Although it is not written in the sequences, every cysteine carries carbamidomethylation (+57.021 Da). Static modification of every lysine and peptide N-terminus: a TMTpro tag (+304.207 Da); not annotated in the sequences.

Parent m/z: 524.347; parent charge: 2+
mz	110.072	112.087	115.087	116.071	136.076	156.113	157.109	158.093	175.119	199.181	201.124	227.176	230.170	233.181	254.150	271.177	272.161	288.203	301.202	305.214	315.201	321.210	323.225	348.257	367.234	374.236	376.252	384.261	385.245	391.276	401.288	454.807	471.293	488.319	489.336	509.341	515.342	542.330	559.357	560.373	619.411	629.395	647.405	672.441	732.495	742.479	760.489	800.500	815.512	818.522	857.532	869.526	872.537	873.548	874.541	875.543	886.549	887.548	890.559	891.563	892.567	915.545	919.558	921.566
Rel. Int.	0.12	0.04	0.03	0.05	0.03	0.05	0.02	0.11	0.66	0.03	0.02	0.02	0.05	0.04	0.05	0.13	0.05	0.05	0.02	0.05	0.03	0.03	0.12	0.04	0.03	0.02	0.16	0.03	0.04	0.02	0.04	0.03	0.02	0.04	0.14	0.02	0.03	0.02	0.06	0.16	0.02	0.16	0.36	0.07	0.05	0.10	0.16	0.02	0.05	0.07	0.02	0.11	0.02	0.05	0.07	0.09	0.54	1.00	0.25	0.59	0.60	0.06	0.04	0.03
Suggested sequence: ALASILR [toss-up]; AIASLLR [long shot]; ALASLIR [long shot]; AIASILR [long shot]
Leucine and isoleucine cannot be told apart here.
Precursor neutral mass: 1046.679 Da
Interpreted peaks, taking the likeliest candidate:
y1	175.119
b4	647.405
b3	560.373
b1	376.252
b5	760.489
b4-H2O	629.395
b2	489.336
y2-NH3	271.177
y1-NH3	158.093
b5-H2O	742.479
y6	672.441
y5	559.357
internal-LAS-H2O	254.150
a5	732.495
internal-LAS	272.161
whole tag	305.214
y2	288.203
internal-LASI	385.245
a1	348.257
imm R-NH3	112.087
y4	488.319
y3	401.288
p-H2O²⁺	515.342
y3-NH3	384.261
y5-NH3	542.330
y4-NH3	471.293
a4	619.411
y1-H2O	157.109

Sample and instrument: The sample: organism: Homo sapiens; influenza A virus; strain: A549; material: cells; fraction: F13. Protein digestion was performed with trypsin. Fragmentation technique: HCD.